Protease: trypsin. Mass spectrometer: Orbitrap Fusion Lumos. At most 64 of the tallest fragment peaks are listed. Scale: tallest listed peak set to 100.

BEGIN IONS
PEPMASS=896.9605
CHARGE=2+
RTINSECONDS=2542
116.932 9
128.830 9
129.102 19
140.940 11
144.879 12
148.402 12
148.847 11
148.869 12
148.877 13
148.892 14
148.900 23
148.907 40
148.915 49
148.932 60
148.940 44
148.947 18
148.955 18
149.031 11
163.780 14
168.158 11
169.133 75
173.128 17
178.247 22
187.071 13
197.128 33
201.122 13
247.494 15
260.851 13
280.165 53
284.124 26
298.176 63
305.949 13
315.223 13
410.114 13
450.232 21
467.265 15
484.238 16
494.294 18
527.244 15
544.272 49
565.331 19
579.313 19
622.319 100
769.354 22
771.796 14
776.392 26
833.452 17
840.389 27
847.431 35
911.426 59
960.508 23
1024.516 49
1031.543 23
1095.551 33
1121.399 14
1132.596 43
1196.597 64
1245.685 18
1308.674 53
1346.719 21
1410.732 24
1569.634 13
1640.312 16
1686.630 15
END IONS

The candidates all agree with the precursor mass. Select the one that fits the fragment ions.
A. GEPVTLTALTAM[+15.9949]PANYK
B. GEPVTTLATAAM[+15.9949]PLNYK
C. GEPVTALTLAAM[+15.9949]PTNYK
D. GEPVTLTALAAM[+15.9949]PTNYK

D
Matched b and y ions by option: 8 for A, 6 for B, 9 for C and 11 for D.

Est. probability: 99%
Fragment assignments: y1-H2O 129.102, b2 187.071, PVT-H2O internal 280.165, b3 284.124, PVT internal 298.176, b5 484.238, b6-H2O 579.313, y5 622.319, y6 769.354, y7-CH4SO 776.392, y7 840.389, y8-CH4SO 847.431, y8 911.426, y9-CH4SO 960.508, y9 1024.516, y10 1095.551, y11-CH4SO 1132.596, y11 1196.597, y12-CH4SO 1245.685, y13 1410.732